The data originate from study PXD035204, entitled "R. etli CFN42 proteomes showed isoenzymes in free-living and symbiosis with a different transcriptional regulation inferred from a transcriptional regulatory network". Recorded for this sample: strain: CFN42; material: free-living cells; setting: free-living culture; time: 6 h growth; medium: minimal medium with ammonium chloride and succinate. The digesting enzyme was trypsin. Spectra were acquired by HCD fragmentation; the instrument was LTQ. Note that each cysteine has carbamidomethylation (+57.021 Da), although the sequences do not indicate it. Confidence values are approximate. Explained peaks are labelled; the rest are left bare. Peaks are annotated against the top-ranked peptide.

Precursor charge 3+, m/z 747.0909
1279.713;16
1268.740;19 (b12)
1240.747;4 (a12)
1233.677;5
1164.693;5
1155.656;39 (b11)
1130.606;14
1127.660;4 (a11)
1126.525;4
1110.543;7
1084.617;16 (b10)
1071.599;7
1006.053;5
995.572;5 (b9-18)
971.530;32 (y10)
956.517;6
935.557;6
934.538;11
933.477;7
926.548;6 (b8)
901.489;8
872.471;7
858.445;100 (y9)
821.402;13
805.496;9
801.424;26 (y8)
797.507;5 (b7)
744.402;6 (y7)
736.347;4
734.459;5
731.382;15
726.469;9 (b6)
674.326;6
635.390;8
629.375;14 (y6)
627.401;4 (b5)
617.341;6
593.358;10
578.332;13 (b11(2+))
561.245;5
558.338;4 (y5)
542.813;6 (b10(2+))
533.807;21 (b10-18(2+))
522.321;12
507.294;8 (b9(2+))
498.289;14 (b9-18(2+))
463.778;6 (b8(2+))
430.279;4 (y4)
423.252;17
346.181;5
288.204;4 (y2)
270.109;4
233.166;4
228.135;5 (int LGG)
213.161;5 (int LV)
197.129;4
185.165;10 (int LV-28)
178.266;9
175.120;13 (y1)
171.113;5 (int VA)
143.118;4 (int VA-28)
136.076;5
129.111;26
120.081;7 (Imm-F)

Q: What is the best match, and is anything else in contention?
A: LRPFLVAESAALLGGDAQAALR
Match confidence: firm, 99%
Not ruled out: -